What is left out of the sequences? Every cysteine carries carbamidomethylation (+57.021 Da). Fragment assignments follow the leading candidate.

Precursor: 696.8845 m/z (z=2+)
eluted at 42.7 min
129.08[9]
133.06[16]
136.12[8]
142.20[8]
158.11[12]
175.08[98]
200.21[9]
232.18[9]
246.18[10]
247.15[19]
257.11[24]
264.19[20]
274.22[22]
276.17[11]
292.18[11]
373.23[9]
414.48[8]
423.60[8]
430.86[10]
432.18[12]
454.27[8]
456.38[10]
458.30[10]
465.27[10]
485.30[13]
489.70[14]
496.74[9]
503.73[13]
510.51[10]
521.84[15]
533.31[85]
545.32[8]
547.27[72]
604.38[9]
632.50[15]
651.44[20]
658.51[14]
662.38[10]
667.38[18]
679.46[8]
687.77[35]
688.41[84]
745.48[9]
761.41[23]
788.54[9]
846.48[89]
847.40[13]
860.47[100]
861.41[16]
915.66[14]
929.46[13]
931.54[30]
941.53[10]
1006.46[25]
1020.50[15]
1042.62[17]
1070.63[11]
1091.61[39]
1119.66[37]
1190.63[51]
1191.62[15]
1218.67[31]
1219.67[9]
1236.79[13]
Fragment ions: y1-H2O 129.08; b2 276.17; y7++ 430.86; b4 533.31; y4 547.27; b5 604.38; precursor-H2O++ 687.77; b7 846.48; b7 M+1 847.40; y7 860.47; y7 M+1 861.41
Putative IDs:
* KFQEALEMLRK, probability 60%
Neutral mass: 1391.754 Da

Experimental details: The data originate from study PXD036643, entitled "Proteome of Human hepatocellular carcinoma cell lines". The analysed material came from Homo sapiens. Cells lysed in T-PER with sonication, FASP trypsin digestion, high-pH reversed-phase tip fractionation into six fractions; nanoLC C18 80-min gradient on Orbitrap Fusion Lumos, DDA with HCD and ion-trap MS2. Conditions of this sample: run type: fraction series; strain: HCCLM3; material: cultured cells; health: hepatocellular carcinoma; medium: DMEM with 10% fetal bovine serum; extract: whole-cell lysate tryptic peptides, high-pH reversed-phase fractionated; fraction: 2. Proteolysis was carried out with trypsin. MS/MS fragmentation: HCD. Fragment masses are of low resolution, good to about 0.5 m/z.